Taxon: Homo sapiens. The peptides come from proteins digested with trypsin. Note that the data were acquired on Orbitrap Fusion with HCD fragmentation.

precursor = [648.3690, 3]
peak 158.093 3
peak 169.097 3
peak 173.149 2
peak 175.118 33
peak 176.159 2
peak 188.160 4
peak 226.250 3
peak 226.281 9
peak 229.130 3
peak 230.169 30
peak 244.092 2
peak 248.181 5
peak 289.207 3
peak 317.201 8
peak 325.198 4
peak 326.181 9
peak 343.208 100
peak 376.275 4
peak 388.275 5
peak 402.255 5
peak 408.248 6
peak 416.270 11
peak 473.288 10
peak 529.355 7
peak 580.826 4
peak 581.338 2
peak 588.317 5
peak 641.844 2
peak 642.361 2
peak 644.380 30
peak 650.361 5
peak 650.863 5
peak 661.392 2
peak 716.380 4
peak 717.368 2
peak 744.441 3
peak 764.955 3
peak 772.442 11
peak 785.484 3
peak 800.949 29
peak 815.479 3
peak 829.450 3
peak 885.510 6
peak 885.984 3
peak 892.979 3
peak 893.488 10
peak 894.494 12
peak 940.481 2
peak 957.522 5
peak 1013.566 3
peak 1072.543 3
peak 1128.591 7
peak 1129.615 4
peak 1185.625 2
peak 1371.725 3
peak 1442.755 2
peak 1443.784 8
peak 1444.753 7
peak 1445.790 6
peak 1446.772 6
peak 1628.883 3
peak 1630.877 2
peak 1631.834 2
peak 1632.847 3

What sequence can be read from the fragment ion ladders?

Neutral mass 1942.085 Da (precursor m/z 648.3690, 3+).

The y series goes from the C-terminus, and its starting value is water plus a proton (19.018):
y1 175.118: +156.100 = R
y3 343.208: +168.090 = maybe A + P; order not shown
y5 815.479: +472.271 = maybe D + K(+229.16); order not shown
From the last y ion up to MH+: 1127.61 = an unresolved gap

b series read N-terminus first; origin at a proton (1.007):
b1 317.201: +316.194 = S with the terminal +229.16
b2 416.270: +99.069 = V
b3 529.355: +113.085 = L/I
b4 644.380: +115.025 = D
b5 772.442: +128.062 = Q
b6 885.510: +113.068 = L/I
b7 1013.566: +128.056 = Q
b8 1128.591: +115.025 = D

Sequence with mass gaps: (tmt)-SVLDQLQD[472.271 Da][168.090 Da]R. I and L are not distinguished.

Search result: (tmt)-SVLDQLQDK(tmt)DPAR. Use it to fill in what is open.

K(tmt)D weighs 472.285, for the gap of 472.271.
PA weighs 168.090, for the gap of 168.090.
The peptide's calculated mass is 1942.089 Da.

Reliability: 0.99
Interpreted peaks: y1-NH3 at 158.093; internal PA at 169.097; y1 at 175.118; y2-NH3 at 229.130; whole tag at 230.169; internal DQ at 244.092; a1 at 289.207; b1 at 317.201; y3-H2O at 325.198; y3-NH3 at 326.181; y3 at 343.208; a2 at 388.275; y5^2 at 408.248; b2 at 416.270; internal DK(tmt) at 473.288; b3 at 529.355; internal DK(tmt)D at 588.317; y9-NH3^2 at 641.844; parent-H2O^3 at 642.361; b4 at 644.380; y9^2 at 650.361; y9^2 13C at 650.863; internal QDK(tmt)D at 716.380; a5 at 744.441; b5 at 772.442; b10^2 at 800.949; y5 at 815.479; b6 at 885.510; b7 at 1013.566; b8 at 1128.591